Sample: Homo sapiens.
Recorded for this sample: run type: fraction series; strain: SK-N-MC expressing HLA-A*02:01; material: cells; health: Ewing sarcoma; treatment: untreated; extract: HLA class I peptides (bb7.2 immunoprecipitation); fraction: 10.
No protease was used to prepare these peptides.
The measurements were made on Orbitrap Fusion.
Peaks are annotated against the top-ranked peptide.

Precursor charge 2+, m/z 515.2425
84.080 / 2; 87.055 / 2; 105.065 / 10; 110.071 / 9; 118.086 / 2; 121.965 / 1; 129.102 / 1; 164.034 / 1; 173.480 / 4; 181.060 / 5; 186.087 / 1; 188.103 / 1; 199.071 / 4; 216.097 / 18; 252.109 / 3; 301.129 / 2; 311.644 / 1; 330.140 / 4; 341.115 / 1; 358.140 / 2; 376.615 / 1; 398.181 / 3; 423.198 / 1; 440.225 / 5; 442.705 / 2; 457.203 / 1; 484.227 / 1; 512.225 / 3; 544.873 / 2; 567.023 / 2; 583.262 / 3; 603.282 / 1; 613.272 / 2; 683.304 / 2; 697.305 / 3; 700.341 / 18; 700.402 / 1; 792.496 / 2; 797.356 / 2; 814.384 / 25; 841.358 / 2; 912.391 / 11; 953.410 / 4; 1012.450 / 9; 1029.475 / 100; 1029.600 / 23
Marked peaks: 1029.475 -> parent; 814.384 -> y7; 700.341 -> y6; 216.097 -> b2; 912.391 -> b8; 110.071 -> imm(H); 440.225 -> y4; 199.071 -> b2-NH3; 330.140 -> b3; 512.225 -> int NPYH; 583.262 -> int PYHNA; 398.181 -> int PYH; 797.356 -> y7-NH3; 87.055 -> imm(N); 118.086 -> y1; 841.358 -> b7; 423.198 -> y4-NH3; 603.282 -> y5; 188.103 -> a2
Candidate sequences:
1. SQNPYHNAV, probability 99%
Mods: none
Theoretical neutral mass: 1028.4676 Da
Bond coverage: 6 of 8
Precursor neutral mass: 1028.470 Da
Order not shown by the fragments: S1-Q2, H6-N7